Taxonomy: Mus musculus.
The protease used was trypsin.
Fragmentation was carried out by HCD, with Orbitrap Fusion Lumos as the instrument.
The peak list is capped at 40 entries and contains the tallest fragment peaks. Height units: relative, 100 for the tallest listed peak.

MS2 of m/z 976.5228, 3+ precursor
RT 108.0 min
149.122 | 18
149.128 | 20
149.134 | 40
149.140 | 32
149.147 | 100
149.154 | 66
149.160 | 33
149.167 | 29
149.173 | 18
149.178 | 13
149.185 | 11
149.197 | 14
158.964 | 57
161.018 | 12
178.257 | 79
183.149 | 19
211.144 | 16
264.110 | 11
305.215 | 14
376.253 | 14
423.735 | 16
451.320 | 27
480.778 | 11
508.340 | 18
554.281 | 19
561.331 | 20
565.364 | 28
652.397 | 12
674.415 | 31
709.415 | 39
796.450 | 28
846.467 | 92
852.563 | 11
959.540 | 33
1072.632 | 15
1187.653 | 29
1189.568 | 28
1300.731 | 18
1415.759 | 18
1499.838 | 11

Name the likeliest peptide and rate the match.
(tmtpro)-AQGLGDIIDIDPLIDDYSGSGGK(tmtpro)
ID confidence: very high
Runners-up: none close

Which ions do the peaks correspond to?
{"b6": 846.467, "y5": 709.415, "b7": 959.540, "b4": 674.415, "b9": 1187.653, "y9": 1189.568, "y3": 565.364, "y6": 796.450, "y1": 451.320, "b3": 561.331, "int. PL-CO": 183.149, "int. PLIDD": 554.281, "b11": 1415.759, "b10": 1300.731, "y2": 508.340, "int. PL": 211.144, "b8": 1072.632, "whole tag": 305.215, "b1": 376.253, "y4": 652.397}

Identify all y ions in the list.
y1, y2, y3, y4, y5, y6 and y9.

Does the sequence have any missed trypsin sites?
None.

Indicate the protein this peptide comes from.
Kinesin-like protein KIF1B (Kif1b, Q60575), residues 385 to 407.